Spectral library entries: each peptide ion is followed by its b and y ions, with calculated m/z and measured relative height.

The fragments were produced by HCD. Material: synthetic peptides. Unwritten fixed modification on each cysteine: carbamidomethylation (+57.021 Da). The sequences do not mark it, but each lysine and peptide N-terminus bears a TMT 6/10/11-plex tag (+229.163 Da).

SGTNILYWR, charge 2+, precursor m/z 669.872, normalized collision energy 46
175.119   43 = y1+
317.202   9 = b1+
361.198   8 = y2+
374.224   6 = b2+
475.271   17 = b3+
524.262   5 = y3+
589.314   100 = b4+
637.346   3 = y4+
702.398   28 = b5+
750.430   3 = y5+
815.482   9 = b6+
864.473   2 = y6+
1022.542   1 = y8+

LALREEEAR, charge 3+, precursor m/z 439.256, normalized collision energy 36
175.119   66 = y1+
246.156   100 = y2+
342.242   18 = b4++
343.254   33 = b1+
375.199   25 = y3+
395.196   4 = y6++
406.763   8 = b5++
414.291   82 = b2+
451.738   5 = y7++
471.285   34 = b6++
487.257   18 = y8++
504.241   27 = y4+
527.375   23 = b3+
535.806   73 = b7++
571.324   21 = b8++
633.284   41 = y5+

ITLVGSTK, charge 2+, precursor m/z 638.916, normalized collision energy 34
343.254   97 = b1+
376.276   31 = y1+
444.302   56 = b2+
477.323   18 = y2+
557.386   61 = b3+
564.355   20 = y3+
621.377   100 = y4+
656.454   51 = b4+
713.476   11 = b5+
720.445   43 = y5+
800.508   6 = b6+
833.529   17 = y6+
901.556   3 = b7+
934.577   43 = y7+

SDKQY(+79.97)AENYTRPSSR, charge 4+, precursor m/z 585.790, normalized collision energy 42
175.119   41 = y1+
223.622   9 = y4++
262.151   7 = y2+
301.672   6 = y5++
317.202   9 = b1+
349.183   11 = y3+
352.196   9 = y6++
395.247   17 = b3++
432.229   49 = b2+
433.728   12 = y7++
446.236   100 = y4+
459.276   62 = b4++
490.749   47 = y8++
555.270   7 = y9++
580.791   30 = b5++
590.789   9 = y10++
616.310   18 = b6++
636.977   15 = y13+++
680.831   20 = b7++
722.680   19 = b14+++
737.853   22 = b8++
819.384   3 = b9++
869.908   4 = b10++
980.491   3 = y8+

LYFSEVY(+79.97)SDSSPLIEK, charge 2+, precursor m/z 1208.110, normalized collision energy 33
343.254   86 = b1+
376.276   100 = y1+
505.318   97 = y2+
506.318   89 = b2+
618.402   43 = y3+
653.386   64 = b3+
731.486   6 = y4+
740.418   33 = b4+
828.539   94 = y5+
869.461   61 = b5+
915.571   23 = y6+
968.529   51 = b6+
1002.603   75 = y7+
1117.630   14 = y8+
1204.662   28 = y9+
1211.559   20 = b7+
1298.591   6 = b8+
1413.618   38 = b9+
1447.692   22 = y10+
1546.760   11 = y11+
1587.682   8 = b11+
1675.803   3 = y12+
1762.835   16 = y13+
1797.819   7 = b13+
1909.903   7 = y14+
1910.903   12 = b14+

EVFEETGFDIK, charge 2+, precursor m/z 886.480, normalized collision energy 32
359.213   48 = b1+
376.276   45 = y1+
458.281   44 = b2+
489.360   100 = y2+
604.387   12 = y3+
605.350   23 = b3+
734.392   27 = b4+
751.455   7 = y4+
808.477   20 = y5+
863.435   31 = b5+
909.524   25 = y6+
964.482   15 = b6+
1021.504   10 = b7+
1038.567   20 = y7+
1167.609   17 = y8+
1168.572   16 = b8+
1283.599   69 = b9+
1314.678   27 = y9+
1396.683   13 = b10+
1413.746   16 = y10+

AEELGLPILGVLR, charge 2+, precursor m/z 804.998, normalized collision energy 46
175.119   56 = y1+
288.203   9 = y2+
301.207   30 = b1+
384.261   1 = y7++
387.271   3 = y3+
430.250   38 = b2+
444.293   9 = y4+
557.377   8 = y5+
559.292   53 = b3+
670.461   2 = y6+
672.377   24 = b4+
729.398   100 = b5+
767.514   17 = y7+
842.482   50 = b6+
880.598   3 = y8+
937.619   8 = y9+
939.535   4 = b7+
1050.703   10 = y10+
1052.619   5 = b8+
1179.746   5 = y11+
1308.789   3 = y12+
1434.877   2 = b12+

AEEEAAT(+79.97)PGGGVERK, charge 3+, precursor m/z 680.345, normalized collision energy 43
266.692   17 = y2++
301.207   25 = b1+
331.213   5 = y3++
376.276   41 = y1+
380.748   3 = y4++
430.250   36 = b2+
437.769   7 = y6++
466.280   2 = y7++
514.806   100 = y8++
532.377   5 = y2+
559.292   38 = b3+
688.335   65 = b4+
759.372   51 = b5+
830.409   19 = b6+
1028.605   21 = y8+

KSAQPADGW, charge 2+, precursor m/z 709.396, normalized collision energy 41
205.097   16 = y1+
262.119   12 = y2+
377.146   3 = y3+
437.282   100 = b4++
448.183   1 = y4+
485.808   8 = b5++
521.326   10 = b6++
545.235   10 = y5+
578.840   29 = b7++
587.428   23 = b1+
607.351   2 = b8++
674.460   21 = b2+
745.497   25 = b3+
873.556   32 = b4+
1156.673   2 = b7+

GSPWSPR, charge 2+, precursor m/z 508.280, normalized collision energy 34
175.119   45 = y1+
272.172   36 = y2+
287.192   18 = b1+
321.672   3 = y5++
359.204   9 = y3+
374.224   56 = b2+
471.276   3 = b3+
545.283   3 = y4+
642.336   33 = y5+
657.356   50 = b4+
729.368   8 = y6+
744.388   100 = b5+

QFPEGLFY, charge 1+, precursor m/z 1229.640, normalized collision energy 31
329.150   4 = y2+
358.229   94 = b1+
505.297   100 = b2+
602.350   4 = b3+
725.350   18 = y6+
731.393   30 = b4+
788.414   40 = b5+
872.419   14 = y7+
901.498   48 = b6+
1048.567   27 = b7+

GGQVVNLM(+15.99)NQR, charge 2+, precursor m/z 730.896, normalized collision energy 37
175.119   52 = y1+
287.192   19 = b1+
303.178   13 = y2+
344.213   19 = b2+
417.220   22 = y3+
472.272   66 = b3+
495.263   1 = y8++
564.256   2 = y4+
571.340   92 = b4+
670.409   73 = b5+
784.451   100 = b6+
791.383   5 = y6+
890.451   5 = y7+
897.536   48 = b7+
989.520   3 = y8+
1044.571   4 = b8+
1117.578   1 = y9+
1158.614   1 = b9+
1174.600   2 = y10+